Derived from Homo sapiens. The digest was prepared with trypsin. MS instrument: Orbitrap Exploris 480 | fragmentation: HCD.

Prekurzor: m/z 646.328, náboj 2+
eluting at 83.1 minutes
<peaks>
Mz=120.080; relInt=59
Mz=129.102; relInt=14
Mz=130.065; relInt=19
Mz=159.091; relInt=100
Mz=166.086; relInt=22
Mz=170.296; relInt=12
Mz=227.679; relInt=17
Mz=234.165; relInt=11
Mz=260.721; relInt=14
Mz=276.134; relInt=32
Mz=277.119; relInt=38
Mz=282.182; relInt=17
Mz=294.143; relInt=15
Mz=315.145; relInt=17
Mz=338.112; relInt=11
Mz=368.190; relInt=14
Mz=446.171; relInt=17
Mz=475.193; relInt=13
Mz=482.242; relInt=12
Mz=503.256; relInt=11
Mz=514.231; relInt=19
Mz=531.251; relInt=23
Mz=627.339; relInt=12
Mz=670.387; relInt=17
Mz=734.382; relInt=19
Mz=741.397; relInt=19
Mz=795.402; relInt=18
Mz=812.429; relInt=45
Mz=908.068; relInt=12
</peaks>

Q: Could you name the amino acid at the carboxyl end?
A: Phenylalanine (F)

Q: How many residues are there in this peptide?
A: 11 residues in total.

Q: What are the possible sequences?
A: NPVGYPLAWQF, near certain, 99%

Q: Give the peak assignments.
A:
- 159.091: imm(W)
- 120.080: imm(F)
- 812.429: b8
- 277.119: y2-NH3
- 276.134: y2-H2O
- 531.251: b5
- 166.086: y1
- 741.397: b7
- 514.231: b5-NH3
- 795.402: b8-NH3
- 315.145: internal-WQ
- 282.182: internal-PLA
- 294.143: y2
- 368.190: b4
- 503.256: a5

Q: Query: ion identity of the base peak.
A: m/z 159.091 corresponds to imm(W), i.e. the immonium ion of tryptophan.

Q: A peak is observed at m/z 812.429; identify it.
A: Peak m/z 812.429 -> b8: the first 8 residues (NPVGYPLA), charge 1+.